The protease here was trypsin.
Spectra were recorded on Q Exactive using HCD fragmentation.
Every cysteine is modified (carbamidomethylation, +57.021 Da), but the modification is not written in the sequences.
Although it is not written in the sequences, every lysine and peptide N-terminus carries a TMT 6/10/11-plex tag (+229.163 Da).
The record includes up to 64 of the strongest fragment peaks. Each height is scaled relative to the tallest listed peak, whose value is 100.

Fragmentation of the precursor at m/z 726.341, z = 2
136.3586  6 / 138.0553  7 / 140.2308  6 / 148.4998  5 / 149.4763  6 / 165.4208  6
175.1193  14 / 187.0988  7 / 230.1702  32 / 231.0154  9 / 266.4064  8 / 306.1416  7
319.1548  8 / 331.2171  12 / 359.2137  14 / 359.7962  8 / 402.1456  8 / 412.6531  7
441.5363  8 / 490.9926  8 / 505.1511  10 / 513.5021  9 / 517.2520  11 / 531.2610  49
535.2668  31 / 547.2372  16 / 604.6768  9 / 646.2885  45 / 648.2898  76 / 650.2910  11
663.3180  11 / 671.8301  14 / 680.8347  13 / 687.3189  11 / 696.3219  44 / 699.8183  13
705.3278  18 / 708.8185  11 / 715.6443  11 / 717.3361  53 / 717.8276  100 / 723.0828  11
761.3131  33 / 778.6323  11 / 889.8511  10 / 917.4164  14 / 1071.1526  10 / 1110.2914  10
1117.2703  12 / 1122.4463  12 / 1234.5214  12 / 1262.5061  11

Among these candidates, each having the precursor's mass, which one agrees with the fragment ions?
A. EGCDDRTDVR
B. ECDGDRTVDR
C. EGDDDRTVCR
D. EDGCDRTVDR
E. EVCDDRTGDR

C, sequence EGDDDRTVCR.

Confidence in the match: 0.95
Explained peaks: y1 +R at 175.1193 | y4 +TVC at 535.2668 | y9^2+ at 547.2372 | b1 +E at 359.2137 | b3 +GD at 531.2610 | b4 +D at 646.2885 | b5 +D at 761.3131 | b6 +R at 917.4164 | y4-18 at 517.2520 | a1 at 331.2171 | parent-18^2+ at 717.3361 | parent-17^2+ at 717.8276 | tag ion at 230.1702